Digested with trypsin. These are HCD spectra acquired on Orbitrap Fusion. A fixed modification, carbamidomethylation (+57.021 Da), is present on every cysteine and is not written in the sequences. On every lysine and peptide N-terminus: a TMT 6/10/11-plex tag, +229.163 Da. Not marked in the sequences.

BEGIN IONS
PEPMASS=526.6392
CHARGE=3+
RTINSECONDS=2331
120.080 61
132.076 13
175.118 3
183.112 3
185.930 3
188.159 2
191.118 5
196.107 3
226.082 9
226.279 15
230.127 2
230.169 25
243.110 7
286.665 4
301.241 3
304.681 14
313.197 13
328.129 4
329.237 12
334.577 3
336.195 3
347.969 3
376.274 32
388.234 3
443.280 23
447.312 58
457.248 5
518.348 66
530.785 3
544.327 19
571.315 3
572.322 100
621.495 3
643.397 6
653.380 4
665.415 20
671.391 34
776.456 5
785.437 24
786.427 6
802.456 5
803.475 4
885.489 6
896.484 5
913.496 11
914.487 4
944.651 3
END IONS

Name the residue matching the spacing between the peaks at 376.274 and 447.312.
Taking the difference yields 71.038, in agreement with alanine (A), residue mass 71.037.

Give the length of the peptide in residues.
A total of 10 residues.

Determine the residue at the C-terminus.
Lysine, written K.

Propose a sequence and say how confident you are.
VNEVNQFAAK, near certain

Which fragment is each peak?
{"y1": 376.274, "y2": 447.312, "y3": 518.348, "y4": 665.415, "b1": 329.237, "b2": 443.280, "b3": 572.322, "b4": 671.391, "b5": 785.437, "b6": 913.496, "b4-18": 653.380, "a1": 301.241, "a3": 544.327, "a4": 643.397, "NQ internal": 243.110, "immonium F": 120.080, "whole tag": 230.169}

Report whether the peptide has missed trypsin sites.
Missed sites: 0.

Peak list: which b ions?
b1, b2, b3, b4, b5 and b6.